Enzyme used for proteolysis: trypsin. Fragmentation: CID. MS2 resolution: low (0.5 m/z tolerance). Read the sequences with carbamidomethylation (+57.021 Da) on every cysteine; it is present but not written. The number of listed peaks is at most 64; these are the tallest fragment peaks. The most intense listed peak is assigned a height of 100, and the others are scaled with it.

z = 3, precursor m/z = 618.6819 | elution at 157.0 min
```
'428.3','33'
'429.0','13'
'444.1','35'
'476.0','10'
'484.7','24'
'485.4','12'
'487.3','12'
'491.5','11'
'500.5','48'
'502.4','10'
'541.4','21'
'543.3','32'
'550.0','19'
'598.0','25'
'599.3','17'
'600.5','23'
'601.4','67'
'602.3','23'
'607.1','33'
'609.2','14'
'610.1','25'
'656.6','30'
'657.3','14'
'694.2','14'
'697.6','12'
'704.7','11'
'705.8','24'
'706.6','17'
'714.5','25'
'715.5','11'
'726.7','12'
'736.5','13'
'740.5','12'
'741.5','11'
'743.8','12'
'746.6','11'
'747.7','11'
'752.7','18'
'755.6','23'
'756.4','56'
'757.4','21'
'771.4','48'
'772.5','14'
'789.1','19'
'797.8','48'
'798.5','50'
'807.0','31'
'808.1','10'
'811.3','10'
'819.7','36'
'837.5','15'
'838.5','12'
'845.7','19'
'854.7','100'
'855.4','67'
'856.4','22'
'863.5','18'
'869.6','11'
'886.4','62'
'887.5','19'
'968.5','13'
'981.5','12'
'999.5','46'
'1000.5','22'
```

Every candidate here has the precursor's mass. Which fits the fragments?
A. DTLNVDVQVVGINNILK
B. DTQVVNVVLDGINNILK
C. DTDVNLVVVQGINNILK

Which one? B, DTQVVNVVLDGINNILK. Matched fragment ions of the b and y series: 13 for A, 20 for B and 9 for C.

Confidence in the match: 99%
Explained peaks: 428.3 is b8(2+); 444.1 is y8(2+) or b4; 484.7 is b9(2+); 487.3 is y4; 500.5 is y9(2+); 543.3 is b5; 550.0 is y10(2+); 599.3 is y11(2+); 601.4 is y5; 602.3 is y5+i; 656.6 is y12(2+); 705.8 is y13(2+); 714.5 is y6; 715.5 is y6+i; 755.6 is y14(2+); 756.4 is b7; 757.4 is b7+i; 771.4 is y7; 772.5 is y7+i; 797.8 is b15(2+); 819.7 is y15(2+); 837.5 is b8-H2O; 854.7 is b16(2+); 886.4 is y8; 887.5 is y8+i; 968.5 is b9; 999.5 is y9; 1000.5 is y9+i